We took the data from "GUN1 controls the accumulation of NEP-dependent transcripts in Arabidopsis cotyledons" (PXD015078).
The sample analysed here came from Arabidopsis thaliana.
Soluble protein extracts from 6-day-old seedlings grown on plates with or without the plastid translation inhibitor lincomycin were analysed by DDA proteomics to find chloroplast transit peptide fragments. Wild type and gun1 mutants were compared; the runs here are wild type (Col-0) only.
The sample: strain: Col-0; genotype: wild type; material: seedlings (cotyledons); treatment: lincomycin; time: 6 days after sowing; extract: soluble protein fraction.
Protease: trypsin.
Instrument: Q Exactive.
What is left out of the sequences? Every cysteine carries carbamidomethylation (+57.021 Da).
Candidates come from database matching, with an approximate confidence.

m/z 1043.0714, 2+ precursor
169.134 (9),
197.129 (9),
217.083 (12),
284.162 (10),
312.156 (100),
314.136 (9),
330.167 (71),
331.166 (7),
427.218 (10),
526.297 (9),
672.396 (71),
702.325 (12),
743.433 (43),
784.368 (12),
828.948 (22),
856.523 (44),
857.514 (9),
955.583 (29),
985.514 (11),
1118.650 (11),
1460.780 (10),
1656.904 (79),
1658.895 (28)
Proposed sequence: DTIVPVNNNYVLAPTDLVK
P(correct): 99%
Modified residues: none; Theoretical neutral mass: 2084.1154 Da; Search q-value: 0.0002; Protein match: Glycerophosphodiester phosphodiesterase GDPD5 (GDPD5, Q9C907); Order taken from the database: D1-T2, P5-V6, P14-K19
Peak labels: 312.156: b3-H2O+, 1656.904: y15+, 672.396: y6+, 330.167: b3+, 856.523: y8+, 743.433: y7+, 955.583: y9+, 828.948: y15++, 217.083: b2+, 702.325: PVNNNY internal, 1118.650: y10+, 1460.780: y13+, 427.218: PTDL internal, 314.136: PTD internal, 197.129: VP internal, 169.134: VP-CO internal